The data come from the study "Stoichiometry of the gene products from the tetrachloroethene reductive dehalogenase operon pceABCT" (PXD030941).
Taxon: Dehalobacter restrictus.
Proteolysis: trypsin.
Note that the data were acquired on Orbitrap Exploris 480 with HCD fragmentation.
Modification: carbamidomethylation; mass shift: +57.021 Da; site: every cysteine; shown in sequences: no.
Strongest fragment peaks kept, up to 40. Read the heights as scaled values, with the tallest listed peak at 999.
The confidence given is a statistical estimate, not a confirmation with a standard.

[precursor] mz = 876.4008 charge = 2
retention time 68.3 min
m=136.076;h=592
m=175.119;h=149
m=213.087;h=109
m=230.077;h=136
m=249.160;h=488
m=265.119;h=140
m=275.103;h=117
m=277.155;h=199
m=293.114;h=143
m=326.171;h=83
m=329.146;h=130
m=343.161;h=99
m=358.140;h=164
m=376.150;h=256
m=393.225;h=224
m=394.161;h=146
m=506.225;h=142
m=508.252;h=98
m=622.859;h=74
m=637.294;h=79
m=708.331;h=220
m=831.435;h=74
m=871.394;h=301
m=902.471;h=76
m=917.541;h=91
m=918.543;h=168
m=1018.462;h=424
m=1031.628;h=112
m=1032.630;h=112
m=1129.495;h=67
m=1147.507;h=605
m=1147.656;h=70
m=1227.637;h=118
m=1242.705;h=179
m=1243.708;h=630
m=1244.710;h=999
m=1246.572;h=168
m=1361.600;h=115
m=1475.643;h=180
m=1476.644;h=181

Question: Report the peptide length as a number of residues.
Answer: 14 residues long.

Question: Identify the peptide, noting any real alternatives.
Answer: YLNDVEFYAEDAFR
Est. probability: 0.99
Competing matches: none

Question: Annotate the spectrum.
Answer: 136.076 immonium Y, 175.119 y1, 230.077 internal-ND, 249.160 a2, 277.155 b2, 329.146 internal-NDV, 343.161 internal-LND, 393.225 y3, 506.225 b4, 508.252 y4, 637.294 y5, 708.331 y6, 871.394 y7, 1018.462 y8, 1129.495 y9-H2O, 1147.507 y9, 1246.572 y10, 1361.600 y11, 1475.643 y12, 1476.644 y12 isotope

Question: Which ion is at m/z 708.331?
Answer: Peak m/z 708.331 -> y6: the last 6 residues (AEDAFR), charge 1+.

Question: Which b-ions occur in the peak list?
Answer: b2 and b4.

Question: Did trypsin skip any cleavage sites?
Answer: No.